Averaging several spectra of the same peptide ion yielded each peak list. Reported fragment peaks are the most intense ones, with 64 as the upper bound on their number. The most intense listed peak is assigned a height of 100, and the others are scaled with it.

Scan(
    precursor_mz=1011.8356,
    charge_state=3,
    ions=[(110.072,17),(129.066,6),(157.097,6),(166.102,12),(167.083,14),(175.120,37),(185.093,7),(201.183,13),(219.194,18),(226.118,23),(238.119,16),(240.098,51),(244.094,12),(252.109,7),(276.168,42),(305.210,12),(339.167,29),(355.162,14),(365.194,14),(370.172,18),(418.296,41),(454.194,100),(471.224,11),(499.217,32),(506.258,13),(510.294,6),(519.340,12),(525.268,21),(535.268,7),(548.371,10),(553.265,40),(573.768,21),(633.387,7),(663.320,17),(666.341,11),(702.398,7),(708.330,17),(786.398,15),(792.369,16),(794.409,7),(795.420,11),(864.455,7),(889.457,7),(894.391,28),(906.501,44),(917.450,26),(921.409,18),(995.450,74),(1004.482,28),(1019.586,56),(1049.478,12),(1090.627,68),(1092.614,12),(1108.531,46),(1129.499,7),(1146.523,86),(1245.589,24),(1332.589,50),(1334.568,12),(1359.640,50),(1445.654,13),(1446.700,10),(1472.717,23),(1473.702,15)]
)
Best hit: (+304.21)-ITNC(+57.02)LLAPSANELGEPQEEQSC(+57.02)IR
Reliability: 0.99
Competing matches: none in contention
Formula: C119[13C]7H209N36[15N]O45S2; Share of listed intensity explained: 39%; Bond coverage: 15 of 23; From protein: Ion-translocating oxidoreductase complex subunit C (rsxC, P77611); Location: 356-379; Taxon: Escherichia coli; Order not shown by the fragments: C4-L5, P8-E12, G14-E15, S21-I23
Annotation:
* 175.12 = y1
* 305.21 = cleaved tag
* 355.16 = internal EPQ
* 370.17 = internal PSAN
* 418.30 = b1
* 499.22 = internal PSANE
* 519.34 = b2
* 535.27 = y4
* 573.77 = y9^2
* 633.39 = b3
* 663.32 = y5
* 792.37 = y6
* 906.50 = b5
* 921.41 = y7
* 1019.59 = b6
* 1049.48 = y8
* 1090.63 = b7
* 1129.50 = y9-NH3
* 1146.52 = y9
* 1332.59 = y11
* 1445.65 = y12

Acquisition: Sample: Escherichia coli. Fragmentation mode: HCD.